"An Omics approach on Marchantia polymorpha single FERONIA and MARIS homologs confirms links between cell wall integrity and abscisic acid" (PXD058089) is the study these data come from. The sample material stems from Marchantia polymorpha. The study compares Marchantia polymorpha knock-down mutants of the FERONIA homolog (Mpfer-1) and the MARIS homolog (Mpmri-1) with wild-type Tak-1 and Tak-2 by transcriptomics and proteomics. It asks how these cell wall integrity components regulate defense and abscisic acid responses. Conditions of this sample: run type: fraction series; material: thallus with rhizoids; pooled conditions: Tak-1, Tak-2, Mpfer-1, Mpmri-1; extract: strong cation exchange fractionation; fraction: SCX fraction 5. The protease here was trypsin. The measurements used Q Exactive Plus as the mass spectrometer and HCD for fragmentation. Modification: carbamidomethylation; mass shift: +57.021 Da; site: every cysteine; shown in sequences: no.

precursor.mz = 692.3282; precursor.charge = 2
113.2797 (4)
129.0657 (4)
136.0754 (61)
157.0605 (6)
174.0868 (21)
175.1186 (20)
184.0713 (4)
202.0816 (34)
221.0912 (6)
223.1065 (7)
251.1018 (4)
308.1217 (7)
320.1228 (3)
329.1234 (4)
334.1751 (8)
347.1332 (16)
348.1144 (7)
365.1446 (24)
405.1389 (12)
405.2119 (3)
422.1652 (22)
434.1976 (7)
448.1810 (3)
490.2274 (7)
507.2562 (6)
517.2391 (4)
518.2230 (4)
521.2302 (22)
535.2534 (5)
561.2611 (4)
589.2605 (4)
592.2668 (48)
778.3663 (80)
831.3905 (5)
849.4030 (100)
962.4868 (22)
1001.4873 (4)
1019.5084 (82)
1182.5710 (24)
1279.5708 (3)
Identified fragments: 175.12 -> y1, 434.20 -> y4, 521.23 -> y5, 592.27 -> y6, 778.37 -> y8, 849.40 -> y9, 962.49 -> y10, 1019.51 -> y11, 1182.57 -> y12, 202.08 -> b2, 365.14 -> b3, 422.17 -> b4, 535.25 -> b5, 831.39 -> y9-H2O, 184.07 -> b2-H2O, 347.13 -> b3-H2O, 348.11 -> b3-NH3, 405.14 -> b4-NH3, 517.24 -> b5-H2O, 518.22 -> b5-NH3, 589.26 -> b6-NH3, 174.09 -> a2, 507.26 -> a5, 221.09 -> int. YG, 223.11 -> int. SY-CO, 251.10 -> int. SY, 308.12 -> int. SYG, 334.18 -> int. YGL, 405.21 -> int. YGLA, 136.08 -> Imm-Y
Call: NSYGLASVASSGDR
Certainty: 99%
Mods: none
Precursor mass error: -0.6 ppm
Cleavages seen: 9 of 13
Precursor neutral mass: 1382.642 Da
Order not shown by the fragments: N1-S2, S7-V8, S11-D13